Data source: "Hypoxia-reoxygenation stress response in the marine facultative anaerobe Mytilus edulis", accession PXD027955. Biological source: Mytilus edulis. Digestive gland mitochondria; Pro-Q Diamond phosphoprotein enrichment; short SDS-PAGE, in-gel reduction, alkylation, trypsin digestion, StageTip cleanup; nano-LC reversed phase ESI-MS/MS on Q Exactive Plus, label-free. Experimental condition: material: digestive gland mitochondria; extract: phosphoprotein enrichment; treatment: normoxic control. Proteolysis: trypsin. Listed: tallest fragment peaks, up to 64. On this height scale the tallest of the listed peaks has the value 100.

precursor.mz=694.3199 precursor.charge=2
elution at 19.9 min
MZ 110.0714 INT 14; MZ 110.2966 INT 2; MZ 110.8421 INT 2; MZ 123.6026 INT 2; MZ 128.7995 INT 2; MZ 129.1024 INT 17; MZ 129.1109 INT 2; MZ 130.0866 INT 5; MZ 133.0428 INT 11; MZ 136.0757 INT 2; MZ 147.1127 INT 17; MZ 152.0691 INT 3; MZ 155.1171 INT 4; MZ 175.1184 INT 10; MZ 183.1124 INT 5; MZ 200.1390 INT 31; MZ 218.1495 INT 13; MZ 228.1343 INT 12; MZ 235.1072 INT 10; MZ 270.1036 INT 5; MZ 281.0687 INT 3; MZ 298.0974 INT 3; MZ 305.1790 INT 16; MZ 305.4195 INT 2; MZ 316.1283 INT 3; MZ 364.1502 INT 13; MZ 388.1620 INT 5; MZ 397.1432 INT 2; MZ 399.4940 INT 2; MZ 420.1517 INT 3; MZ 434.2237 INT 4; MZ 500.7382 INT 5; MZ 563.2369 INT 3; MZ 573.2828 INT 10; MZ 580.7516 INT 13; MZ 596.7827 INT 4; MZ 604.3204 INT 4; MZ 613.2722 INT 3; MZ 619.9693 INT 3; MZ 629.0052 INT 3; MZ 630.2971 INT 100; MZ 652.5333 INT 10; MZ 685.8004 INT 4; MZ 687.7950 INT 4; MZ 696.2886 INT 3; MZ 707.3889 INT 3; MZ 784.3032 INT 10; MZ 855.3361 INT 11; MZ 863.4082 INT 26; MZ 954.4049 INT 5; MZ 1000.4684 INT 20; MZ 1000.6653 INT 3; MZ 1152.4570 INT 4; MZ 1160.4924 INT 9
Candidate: NIC[Carbamidomethyl]HGSDAVESAK [near certain, 99%]
Molecular formula: C55H90N18O22S
Precursor error: +3.9 ppm
Explained intensity: 55%
Bonds covered: 9 of 12
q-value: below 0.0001
Protein: Nucleoside diphosphate kinase (MEDL_55757, A0A8S3ULS9)
Residues: 117-129
Species: Mytilus edulis
Residues whose order the peaks leave open: N1-I2, G5-D7
Interpreted peaks: 200.14: a2, 863.41: y9, 1000.47: y10, 147.11: y1, 129.10: y1-H2O, 305.18: y3, 110.07: H immonium, 580.75: y11 2+, 218.15: y2, 228.13: b2, 855.34: b8, 133.04: C(cam) immonium, 784.30: b7, 1160.49: y11, 954.40: b9, 500.74: y10 2+, 130.09: y1-NH3, 270.10: C[Carbamidomethyl]H-CO internal, 388.16: b3, 434.22: y4, 604.32: y6, 685.80: parent-NH3 2+, 1152.46: b11-H2O, 298.10: C[Carbamidomethyl]H internal, 397.14: HGSD internal